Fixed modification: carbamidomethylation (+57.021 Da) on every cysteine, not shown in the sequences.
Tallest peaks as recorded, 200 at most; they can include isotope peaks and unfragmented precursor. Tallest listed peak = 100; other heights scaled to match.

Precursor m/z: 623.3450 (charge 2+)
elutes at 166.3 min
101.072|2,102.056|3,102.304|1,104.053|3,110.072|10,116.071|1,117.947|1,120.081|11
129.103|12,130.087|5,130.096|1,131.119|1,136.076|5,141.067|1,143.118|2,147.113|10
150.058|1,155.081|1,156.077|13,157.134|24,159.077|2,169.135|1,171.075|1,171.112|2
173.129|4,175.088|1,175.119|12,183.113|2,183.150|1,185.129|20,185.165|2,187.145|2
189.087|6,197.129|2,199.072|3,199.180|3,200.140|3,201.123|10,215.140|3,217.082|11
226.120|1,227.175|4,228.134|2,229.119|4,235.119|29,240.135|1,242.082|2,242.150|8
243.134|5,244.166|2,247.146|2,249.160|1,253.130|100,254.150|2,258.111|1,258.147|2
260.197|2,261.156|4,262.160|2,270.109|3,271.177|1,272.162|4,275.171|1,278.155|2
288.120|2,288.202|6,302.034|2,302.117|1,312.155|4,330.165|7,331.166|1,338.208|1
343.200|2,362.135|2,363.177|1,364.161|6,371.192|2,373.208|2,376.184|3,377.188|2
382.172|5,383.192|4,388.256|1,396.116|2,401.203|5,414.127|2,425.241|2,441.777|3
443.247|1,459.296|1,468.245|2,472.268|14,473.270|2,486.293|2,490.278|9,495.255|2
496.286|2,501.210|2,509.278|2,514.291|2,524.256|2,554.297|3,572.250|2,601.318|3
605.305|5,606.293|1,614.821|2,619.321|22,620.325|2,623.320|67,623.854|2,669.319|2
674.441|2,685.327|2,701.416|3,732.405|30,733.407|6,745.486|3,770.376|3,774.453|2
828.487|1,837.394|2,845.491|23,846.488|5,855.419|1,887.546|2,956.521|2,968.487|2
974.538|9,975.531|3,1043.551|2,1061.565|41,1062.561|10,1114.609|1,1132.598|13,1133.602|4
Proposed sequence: LASELLEW(ox)IR
Chance of being right: 0.90
PTMs: oxidation on W8 | Elemental formula: C57H92N14O17 | Calculated mass: 1244.6765 Da | Precursor error: -0.8 ppm | Bond coverage: 9 of 9 | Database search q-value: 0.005 | Neutral mass: 1244.675 Da | Order not shown by the fragments: none
Peak identities: 175.119: y1+, 288.202: y2+, 490.278: y3+, 619.321: y4+, 732.405: y5+, 845.491: y6+, 974.538: y7+, 1061.565: y8+, 1132.598: y9+, 185.129: b2+, 272.162: b3+, 401.203: b4+, 514.291: b5+, 271.177: y2-NH3+, 472.268: y3-H2O+, 601.318: y4-H2O+, 956.521: y7-H2O+, 1043.551: y8-H2O+, 254.150: b3-H2O+, 383.192: b4-H2O+, 157.134: a2+, 244.166: a3+, 373.208: a4+, 486.293: a5+, 270.109: int ASE-H2O, 288.120: int ASE, 312.155: int SEL-H2O, 330.165: int SEL, 102.056: imm. E, 331.166: int SEL iso1, 473.270: y3-H2O+ iso1, 620.325: y4+ iso1, 733.407: y5+ iso1, 846.488: y6+ iso1, 1062.561: y8+ iso1, 1133.602: y9+ iso1

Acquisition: The biological material was derived from Homo sapiens. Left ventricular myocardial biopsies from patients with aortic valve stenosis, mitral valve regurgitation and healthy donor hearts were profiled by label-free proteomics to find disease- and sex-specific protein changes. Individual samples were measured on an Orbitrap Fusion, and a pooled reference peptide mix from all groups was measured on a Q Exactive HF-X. Recorded for this sample: run type: pooled QC; method: Q Exactive HF-X, label-free data-dependent acquisition, unfractionated. Digestion was done with trypsin. The data were collected using HCD fragmentation.